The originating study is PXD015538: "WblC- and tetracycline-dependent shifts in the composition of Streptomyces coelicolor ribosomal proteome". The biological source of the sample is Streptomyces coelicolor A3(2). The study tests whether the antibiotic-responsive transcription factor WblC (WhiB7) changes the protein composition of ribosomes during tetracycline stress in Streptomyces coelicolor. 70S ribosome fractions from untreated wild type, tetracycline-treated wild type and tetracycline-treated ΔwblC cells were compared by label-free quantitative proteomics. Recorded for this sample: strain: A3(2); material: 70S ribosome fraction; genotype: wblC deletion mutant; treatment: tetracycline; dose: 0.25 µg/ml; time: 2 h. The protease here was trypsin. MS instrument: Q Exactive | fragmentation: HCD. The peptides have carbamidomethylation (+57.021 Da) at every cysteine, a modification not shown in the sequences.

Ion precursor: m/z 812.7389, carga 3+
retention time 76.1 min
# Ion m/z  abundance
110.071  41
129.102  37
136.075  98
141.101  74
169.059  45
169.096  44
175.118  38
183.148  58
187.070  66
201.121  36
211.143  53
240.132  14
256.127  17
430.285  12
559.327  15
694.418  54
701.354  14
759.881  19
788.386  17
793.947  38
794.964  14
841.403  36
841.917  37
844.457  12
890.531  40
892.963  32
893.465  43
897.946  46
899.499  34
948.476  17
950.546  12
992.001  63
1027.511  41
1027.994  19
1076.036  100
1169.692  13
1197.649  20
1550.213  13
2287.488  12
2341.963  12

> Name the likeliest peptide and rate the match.
  EGVPASTLYVQQFIDNDERVR, probability 0.99

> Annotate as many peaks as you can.
136.075 (imm Y); 141.101 (int PA-CO); 169.059 (b2-H2O); 169.096 (int PA); 175.118 (y1); 187.070 (b2); 256.127 (int PAS); 430.285 (y3); 559.327 (y4); 759.881 (y12^2); 788.386 (y6); 841.403 (y13^2); 897.946 (y14^2); 948.476 (y15^2); 1027.511 (y17^2); 1076.036 (y18^2)

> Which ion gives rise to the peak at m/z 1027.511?
The annotation at m/z 1027.511 is y17^2, which stands for the last 17 residues (ASTLYVQQFIDNDERVR), charge 2+.

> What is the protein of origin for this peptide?
tRNA/rRNA methyltransferase (SCO4236, Q9L0Q5), residues 85 to 105.

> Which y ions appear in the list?
y1, y3, y4, y6, y12, y13, y14, y15, y17 and y18.